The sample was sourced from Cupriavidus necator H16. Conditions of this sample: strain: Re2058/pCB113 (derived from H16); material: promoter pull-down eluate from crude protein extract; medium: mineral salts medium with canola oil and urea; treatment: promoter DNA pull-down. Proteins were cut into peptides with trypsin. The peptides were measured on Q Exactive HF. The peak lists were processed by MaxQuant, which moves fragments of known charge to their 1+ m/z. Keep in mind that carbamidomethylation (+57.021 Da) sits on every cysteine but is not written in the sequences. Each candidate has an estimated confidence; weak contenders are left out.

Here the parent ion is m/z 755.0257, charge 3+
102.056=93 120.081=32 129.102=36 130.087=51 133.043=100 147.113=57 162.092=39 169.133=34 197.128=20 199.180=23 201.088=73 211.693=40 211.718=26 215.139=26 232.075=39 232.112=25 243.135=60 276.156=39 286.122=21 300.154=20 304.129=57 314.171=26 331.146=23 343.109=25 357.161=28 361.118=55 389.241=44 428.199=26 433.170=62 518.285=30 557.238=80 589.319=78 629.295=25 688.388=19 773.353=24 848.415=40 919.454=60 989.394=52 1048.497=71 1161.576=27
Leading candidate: (ac)-FNEPVCAELLEACVAELEK, good
PTMs: acetylation on the N-terminus
Precursor error: +0.2 ppm
Intensity explained: 92%
Bonds covered: 14 of 18
Precursor neutral mass: 2262.055 Da
Order not shown by the fragments: F1-N2, P4-V5, C6-E8
Ions assigned: 147.11 = y1, 276.16 = y2, 389.24 = y3, 518.29 = y4, 589.32 = y5, 688.39 = y6, 848.42 = y7, 919.45 = y8, 1048.50 = y9, 1161.58 = y10, 304.13 = b2, 433.17 = b3, 629.30 = b5, 989.39 = b8, 129.10 = y1-H2O, 130.09 = y1-NH3, 286.12 = b2-H2O, 162.09 = a1, 169.13 = PV-CO internal, 197.13 = PV internal, 201.09 = AE internal, 215.14 = EL-CO internal, 232.08 = CA internal, 243.14 = EL internal, 300.15 = VAE internal, 314.17 = AEL internal, 331.15 = VCA internal, 343.11 = CAE-H2O internal, 357.16 = PVC internal, 361.12 = CAE internal, 428.20 = PVCA internal, 557.24 = PVCAE internal, 102.06 = Imm-E, 120.08 = Imm-F, 133.04 = Imm-C(cam)